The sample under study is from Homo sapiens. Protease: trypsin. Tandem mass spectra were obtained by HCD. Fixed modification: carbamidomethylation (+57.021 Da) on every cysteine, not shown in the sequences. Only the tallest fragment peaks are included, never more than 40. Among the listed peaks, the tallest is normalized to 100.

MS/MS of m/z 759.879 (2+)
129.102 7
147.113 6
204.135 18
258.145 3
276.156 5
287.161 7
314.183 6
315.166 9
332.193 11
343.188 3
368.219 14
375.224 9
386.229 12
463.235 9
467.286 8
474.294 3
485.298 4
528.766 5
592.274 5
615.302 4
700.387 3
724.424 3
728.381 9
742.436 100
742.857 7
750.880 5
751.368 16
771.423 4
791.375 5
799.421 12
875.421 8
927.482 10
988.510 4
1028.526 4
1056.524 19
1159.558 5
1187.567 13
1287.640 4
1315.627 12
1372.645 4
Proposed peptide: WRGSQLAQEMQGK - 99%
Share of listed intensity explained: 50%
Backbone bonds with an ion: 9 of 12
Source protein: Fanconi anemia core complex-associated protein 24 (FAAP24, Q9BTP7)
Residues whose order the peaks leave open: W1-R2, G3-Q5
What each peak is: 147.11 -> y1 +K, 204.14 -> y2 +G, 332.19 -> y3 +Q, 463.24 -> y4 +M, 592.27 -> y5 +E, 791.38 -> y7 +AQ, 343.19 -> b2 +WR, 615.30 -> b5 +GSQ, 728.38 -> b6 +L, 799.42 -> b7 +A, 927.48 -> b8 +Q, 1056.52 -> b9 +E, 528.77 -> b9++, 1187.57 -> b10 +M, 1315.63 -> b11 +Q, 1372.65 -> b12 +G, 129.10 -> y1-H2O, 314.18 -> y3-H2O, 315.17 -> y3-NH3, 700.39 -> a6, 771.42 -> a7, 1028.53 -> a9, 750.88 -> parent-H2O++, 751.37 -> parent-NH3++